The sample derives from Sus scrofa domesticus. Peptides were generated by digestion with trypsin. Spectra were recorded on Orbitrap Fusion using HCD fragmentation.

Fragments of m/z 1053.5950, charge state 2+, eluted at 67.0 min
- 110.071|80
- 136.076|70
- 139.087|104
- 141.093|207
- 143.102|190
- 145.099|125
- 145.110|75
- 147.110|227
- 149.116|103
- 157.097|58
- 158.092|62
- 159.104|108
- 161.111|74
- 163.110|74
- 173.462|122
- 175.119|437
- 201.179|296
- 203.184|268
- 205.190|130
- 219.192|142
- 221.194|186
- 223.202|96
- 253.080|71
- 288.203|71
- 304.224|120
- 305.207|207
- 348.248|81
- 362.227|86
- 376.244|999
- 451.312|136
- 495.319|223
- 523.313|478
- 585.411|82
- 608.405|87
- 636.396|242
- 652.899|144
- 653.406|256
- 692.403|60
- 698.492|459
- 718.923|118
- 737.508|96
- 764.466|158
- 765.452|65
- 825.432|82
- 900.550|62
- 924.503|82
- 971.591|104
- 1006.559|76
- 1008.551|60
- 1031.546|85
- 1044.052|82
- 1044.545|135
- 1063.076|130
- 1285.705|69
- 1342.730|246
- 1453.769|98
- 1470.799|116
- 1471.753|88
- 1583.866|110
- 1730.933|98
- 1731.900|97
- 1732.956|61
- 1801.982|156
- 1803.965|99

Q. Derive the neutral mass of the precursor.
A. Subtract 1.00728 from the m/z and multiply the result by 2: 2105.175 Da.

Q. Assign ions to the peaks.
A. 158.092 [y1-NH3], 175.119 [y1], 288.203 [y2], 348.248 [a1], 376.244 [b1], 495.319 [a2], 523.313 [b2], 585.411 [y5], 608.405 [a3], 636.396 [b3], 698.492 [y6], 764.466 [b4], 900.550 [y8], 971.591 [y9], 1006.559 [b7], 1285.705 [y12], 1342.730 [y13], 1453.769 [y14-NH3], 1470.799 [y14], 1583.866 [y15], 1730.933 [y16], 1801.982 [b15-NH3]

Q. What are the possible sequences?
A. (+304.21)-AFLQGGQEASDIALLLR
Confidence in the match: 99%